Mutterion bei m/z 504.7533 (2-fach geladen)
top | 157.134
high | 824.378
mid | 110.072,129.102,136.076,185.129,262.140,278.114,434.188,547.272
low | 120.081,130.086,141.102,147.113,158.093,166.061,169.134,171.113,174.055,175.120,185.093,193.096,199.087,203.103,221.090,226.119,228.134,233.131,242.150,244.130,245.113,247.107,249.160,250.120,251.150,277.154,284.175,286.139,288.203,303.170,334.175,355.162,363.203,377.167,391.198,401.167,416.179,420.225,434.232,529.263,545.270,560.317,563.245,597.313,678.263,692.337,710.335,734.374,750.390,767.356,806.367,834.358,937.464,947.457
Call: ALGGYLGDDK
Certainty: firm, 99%
Close rivals: n/a
Theoretical neutral mass: 1007.4924 Da
Error: -0.3 ppm
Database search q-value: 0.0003
Peak labels:
  129.102 y1-18
  130.086 y1-17
  136.076 immonium Y
  147.113 y1
  157.134 a2
  171.113 int. LG
  185.129 b2
  193.096 int. GY-28
  221.090 int. GY
  228.134 int. LGG
  242.150 b3
  244.130 y2-18
  245.113 y2-17
  249.160 int. YL-28
  262.140 y2
  277.154 int. YL
  278.114 int. GGY
  286.139 int. LGD
  334.175 int. GYL
  377.167 y3
  391.198 int. LGGY
  401.167 int. LGDD
  416.179 y4-18
  434.188 y4
  529.263 y5-18
  547.272 y5
  710.335 y6
  767.356 y7
  806.367 y8-18
  824.378 y8
  937.464 y9

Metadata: Species in the dataset: Spodoptera frugiperda and Trichoplusia ni. Experimental condition: strain: Sf21; material: cells; extract: tryptic peptides, high pH reversed-phase prefractionated; method: MaxQuant Andromeda peak list, HCD FTMS. The protease here was trypsin. The peak lists were processed by MaxQuant, which moves fragments of known charge to their 1+ m/z.